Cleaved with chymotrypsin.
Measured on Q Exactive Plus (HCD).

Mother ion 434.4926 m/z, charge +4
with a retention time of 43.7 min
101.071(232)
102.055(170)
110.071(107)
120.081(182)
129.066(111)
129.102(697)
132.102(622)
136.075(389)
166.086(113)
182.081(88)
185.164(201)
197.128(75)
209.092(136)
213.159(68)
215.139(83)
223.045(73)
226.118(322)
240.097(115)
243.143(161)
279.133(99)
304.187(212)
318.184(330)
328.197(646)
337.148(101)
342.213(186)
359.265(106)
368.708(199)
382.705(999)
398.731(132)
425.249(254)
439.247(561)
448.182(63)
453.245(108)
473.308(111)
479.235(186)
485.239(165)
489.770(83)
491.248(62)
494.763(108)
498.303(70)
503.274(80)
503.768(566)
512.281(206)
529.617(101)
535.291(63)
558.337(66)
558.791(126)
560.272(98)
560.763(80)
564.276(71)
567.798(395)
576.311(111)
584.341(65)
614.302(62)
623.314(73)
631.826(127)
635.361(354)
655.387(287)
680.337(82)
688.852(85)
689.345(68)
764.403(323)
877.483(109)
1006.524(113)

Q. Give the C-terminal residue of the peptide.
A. L/I = leucine or isoleucine.

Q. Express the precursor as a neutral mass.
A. 1733.941 Da; that is (m/z − 1.00728) times 4.

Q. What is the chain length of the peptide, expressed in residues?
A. 14 residues long.

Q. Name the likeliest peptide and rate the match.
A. IERVHELEQQNKVL
Chance of being right: 0.99
Alternatives: nothing close

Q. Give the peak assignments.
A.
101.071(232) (immonium Q)
102.055(170) (immonium E)
110.071(107) (immonium H)
120.081(182) (?)
129.066(111) (?)
129.102(697) (?)
132.102(622) (y1)
136.075(389) (?)
166.086(113) (?)
182.081(88) (?)
185.164(201) (?)
197.128(75) (?)
209.092(136) (?)
213.159(68) (y2-18)
215.139(83) (a2)
223.045(73) (?)
226.118(322) (?)
240.097(115) (?)
243.143(161) (internal-NK)
279.133(99) (?)
304.187(212) (?)
318.184(330) (b5^2)
328.197(646) (?)
337.148(101) (?)
342.213(186) (internal-NKV)
359.265(106) (y3)
368.708(199) (?)
382.705(999) (b6^2)
398.731(132) (?)
425.249(254) (?)
439.247(561) (b7^2)
448.182(63) (?)
453.245(108) (?)
473.308(111) (y4)
479.235(186) (?)
485.239(165) (?)
489.770(83) (?)
491.248(62) (?)
494.763(108) (b8-18^2)
498.303(70) (b4)
503.274(80) (?)
503.768(566) (b8^2)
512.281(206) (?)
529.617(101) (?)
535.291(63) (b13^3)
558.337(66) (?)
558.791(126) (b9-18^2)
560.272(98) (?)
560.763(80) (?)
564.276(71) (?)
567.798(395) (b9^2)
576.311(111) (?)
584.341(65) (y5-17)
614.302(62) (?)
623.314(73) (b10-17^2)
631.826(127) (b10^2)
635.361(354) (b5)
655.387(287) (?)
680.337(82) (b11-17^2)
688.852(85) (b11^2)
689.345(68) (?)
764.403(323) (b6)
877.483(109) (b7)
1006.524(113) (b8)

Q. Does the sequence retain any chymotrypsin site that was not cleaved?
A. 1 found, after L7.